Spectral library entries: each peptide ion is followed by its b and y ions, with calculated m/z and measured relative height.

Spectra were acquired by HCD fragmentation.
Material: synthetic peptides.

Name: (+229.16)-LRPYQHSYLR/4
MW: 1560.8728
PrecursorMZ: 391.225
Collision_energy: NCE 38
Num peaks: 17
175.119 100 y1
226.137 4 y3^2+
250.181 25 b2^2+
288.203 79 y2
298.708 9 b3^2+
338.182 3 y5^2+
343.254 31 b1
371.212 3 b7^3+
380.239 33 b4^2+
444.269 86 b5^2+
451.266 68 y3
463.261 5 b9^3+
512.798 12 b6^2+
538.298 80 y4
675.357 11 y5
759.471 11 b4
887.530 10 b5

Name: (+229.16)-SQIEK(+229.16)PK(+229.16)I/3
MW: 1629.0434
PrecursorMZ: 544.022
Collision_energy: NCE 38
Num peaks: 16
293.710 1 y3^2+
317.202 31 b1
445.261 33 b2
472.339 61 y4^2+
489.360 6 y2
522.826 73 b5^2+
536.860 25 y5^2+
558.345 19 b3
571.353 4 b6^2+
586.413 100 y3
593.402 21 y6^2+
657.431 21 y7^2+
687.387 31 b4
943.670 4 y4
1044.645 4 b5
1072.713 4 y5

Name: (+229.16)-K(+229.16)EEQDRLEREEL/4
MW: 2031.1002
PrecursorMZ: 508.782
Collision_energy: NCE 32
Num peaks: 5
415.572 25 b6^3+
423.260 25 b3^2+
472.762 75 y7^2+
496.280 25 b8^3+
544.803 100 b5^2+

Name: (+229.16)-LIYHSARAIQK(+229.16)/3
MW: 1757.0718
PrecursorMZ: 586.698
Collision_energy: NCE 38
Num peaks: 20
343.254 65 b1
376.276 100 y1
378.734 26 b4^2+
422.250 33 b5^2+
456.338 49 b2
457.768 5 b6^2+
501.816 9 y7^2+
504.334 56 y2
535.819 23 b7^2+
570.346 23 y8^2+
571.338 21 b8^2+
617.418 42 y3
619.402 60 b3
627.880 9 b9^2+
651.878 51 y9^2+
688.456 42 y4
691.909 23 b10^2+
708.420 51 y10^2+
756.461 30 b4
1002.626 5 y7

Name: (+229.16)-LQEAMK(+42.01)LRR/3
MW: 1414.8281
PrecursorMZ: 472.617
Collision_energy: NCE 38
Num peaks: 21
166.114 2 y2^2+
175.119 100 y1
222.656 5 y3^2+
307.708 9 y4^2+
331.220 5 y2
343.254 46 b1
373.229 6 y5^2+
408.747 75 y6^2+
444.304 11 y3
471.313 78 b2
537.298 25 y8^2+
600.355 81 b3
614.410 6 y4
621.366 26 b8^2+
671.393 40 b4
745.450 4 y5
802.433 13 b5
816.487 3 y6
945.530 2 y7
972.539 5 b6
1085.623 3 b7